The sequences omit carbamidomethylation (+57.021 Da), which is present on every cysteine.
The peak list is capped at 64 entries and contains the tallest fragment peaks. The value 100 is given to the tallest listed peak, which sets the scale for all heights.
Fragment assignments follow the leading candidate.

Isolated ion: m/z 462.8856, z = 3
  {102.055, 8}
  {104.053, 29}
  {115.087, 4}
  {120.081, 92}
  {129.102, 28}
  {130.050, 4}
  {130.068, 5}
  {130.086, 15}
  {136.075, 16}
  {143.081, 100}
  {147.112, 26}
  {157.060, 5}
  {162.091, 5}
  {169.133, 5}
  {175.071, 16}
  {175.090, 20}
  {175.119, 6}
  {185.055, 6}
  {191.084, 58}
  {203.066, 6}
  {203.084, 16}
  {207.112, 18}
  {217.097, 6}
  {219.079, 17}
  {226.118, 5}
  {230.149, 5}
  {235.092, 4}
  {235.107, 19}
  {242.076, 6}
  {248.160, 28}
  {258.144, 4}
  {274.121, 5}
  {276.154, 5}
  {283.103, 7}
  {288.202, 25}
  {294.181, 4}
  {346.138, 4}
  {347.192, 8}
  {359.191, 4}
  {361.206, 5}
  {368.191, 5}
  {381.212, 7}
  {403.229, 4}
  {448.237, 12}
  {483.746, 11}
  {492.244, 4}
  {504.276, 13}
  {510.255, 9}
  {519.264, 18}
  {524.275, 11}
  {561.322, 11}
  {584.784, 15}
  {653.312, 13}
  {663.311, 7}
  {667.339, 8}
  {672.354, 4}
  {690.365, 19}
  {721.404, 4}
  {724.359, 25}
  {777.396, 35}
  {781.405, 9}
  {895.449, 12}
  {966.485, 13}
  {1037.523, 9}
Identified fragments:
147.112,y1
248.160,y2
524.275,y4
653.312,y5
781.405,y6
895.449,y7
966.485,y8
483.746,y8 2+
203.084,b2
129.102,y1-H2O
130.086,y1-NH3
230.149,y2-H2O
359.191,y3-H2O
175.090,a2
102.055,imm E
104.053,imm M
120.081,imm F
Potential peptides:
* AMMSANKEFETK - 0.99
PTMs: none | Intensity explained: 37% | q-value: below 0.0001 | Precursor neutral mass: 1385.635 Da

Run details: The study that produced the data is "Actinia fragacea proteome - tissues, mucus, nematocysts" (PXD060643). Sample organism: Actinia fragacea. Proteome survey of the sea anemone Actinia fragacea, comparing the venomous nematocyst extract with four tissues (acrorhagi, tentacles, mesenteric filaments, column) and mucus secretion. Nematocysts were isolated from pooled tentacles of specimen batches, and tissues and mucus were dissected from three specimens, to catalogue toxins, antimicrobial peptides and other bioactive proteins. Conditions of this sample: material: nematocysts; extract: SDT buffer protein extract, trypsin digest. Proteins were proteolysed with trypsin. Source instrument: Q Exactive HF.